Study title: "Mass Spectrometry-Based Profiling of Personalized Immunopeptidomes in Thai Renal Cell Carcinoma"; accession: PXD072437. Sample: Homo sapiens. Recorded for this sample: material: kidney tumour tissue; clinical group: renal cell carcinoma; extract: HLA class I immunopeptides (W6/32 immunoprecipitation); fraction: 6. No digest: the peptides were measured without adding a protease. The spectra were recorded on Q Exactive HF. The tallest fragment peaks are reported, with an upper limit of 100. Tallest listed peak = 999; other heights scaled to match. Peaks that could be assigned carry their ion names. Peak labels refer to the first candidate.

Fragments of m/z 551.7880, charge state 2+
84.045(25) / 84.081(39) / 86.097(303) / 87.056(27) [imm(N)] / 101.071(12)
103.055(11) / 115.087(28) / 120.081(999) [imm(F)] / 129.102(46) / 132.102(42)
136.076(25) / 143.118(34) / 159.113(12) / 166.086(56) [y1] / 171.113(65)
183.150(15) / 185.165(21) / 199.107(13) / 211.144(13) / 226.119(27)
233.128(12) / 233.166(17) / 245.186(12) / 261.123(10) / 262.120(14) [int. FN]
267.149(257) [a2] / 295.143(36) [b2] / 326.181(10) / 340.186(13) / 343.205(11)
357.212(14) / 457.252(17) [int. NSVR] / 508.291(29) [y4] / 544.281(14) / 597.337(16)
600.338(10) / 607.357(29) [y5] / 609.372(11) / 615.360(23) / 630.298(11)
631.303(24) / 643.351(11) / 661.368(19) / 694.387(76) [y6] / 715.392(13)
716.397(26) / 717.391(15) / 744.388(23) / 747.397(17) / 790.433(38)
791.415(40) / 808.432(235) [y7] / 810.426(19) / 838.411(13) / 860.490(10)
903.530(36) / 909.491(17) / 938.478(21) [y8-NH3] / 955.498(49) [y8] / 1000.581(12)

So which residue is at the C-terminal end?
Phenylalanine, i.e. F.

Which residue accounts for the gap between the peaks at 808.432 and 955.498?
The interval measures 147.066 and matches phenylalanine (F), residue mass 147.068.

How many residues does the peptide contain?
Residue count: 9.

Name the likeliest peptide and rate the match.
{"FFNSVRSVF": "99%"}

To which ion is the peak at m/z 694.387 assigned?
The ion observed at m/z 694.387 is y6. It represents the last 6 residues (SVRSVF), charge 1+.

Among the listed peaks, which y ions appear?
y1, y4, y5, y6, y7 and y8.

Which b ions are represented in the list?
b2.

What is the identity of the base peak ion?
You are looking at imm(F) at m/z 120.081, which corresponds to the immonium ion of phenylalanine.